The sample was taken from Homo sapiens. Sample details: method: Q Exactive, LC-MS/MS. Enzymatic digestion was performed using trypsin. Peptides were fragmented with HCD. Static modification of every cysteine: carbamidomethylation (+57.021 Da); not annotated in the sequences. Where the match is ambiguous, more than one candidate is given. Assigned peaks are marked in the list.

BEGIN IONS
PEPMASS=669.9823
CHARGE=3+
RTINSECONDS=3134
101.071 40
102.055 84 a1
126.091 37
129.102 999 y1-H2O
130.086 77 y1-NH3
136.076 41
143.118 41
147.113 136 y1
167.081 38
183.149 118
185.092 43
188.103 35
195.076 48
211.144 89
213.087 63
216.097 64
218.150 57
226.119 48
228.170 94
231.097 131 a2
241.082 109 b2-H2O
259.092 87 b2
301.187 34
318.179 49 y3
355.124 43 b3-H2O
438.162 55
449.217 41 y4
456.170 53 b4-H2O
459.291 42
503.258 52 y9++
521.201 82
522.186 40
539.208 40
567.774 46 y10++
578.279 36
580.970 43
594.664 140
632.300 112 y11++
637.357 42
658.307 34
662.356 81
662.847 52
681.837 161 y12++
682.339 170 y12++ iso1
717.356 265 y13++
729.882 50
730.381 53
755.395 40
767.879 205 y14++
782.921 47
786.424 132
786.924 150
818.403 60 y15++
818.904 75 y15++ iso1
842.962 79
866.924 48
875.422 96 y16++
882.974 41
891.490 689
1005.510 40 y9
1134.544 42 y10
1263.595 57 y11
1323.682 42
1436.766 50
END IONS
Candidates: {"EENTTAVEEIGRTEMGNK": "high"}
Modified residues: none
Molecular formula: C80H134N24O34S
Precursor mass error: +1.8 ppm
Share of listed intensity explained: 52%
Observed mass: 2006.925 Da
Stretches of unproven order: I10-E14, G16-N17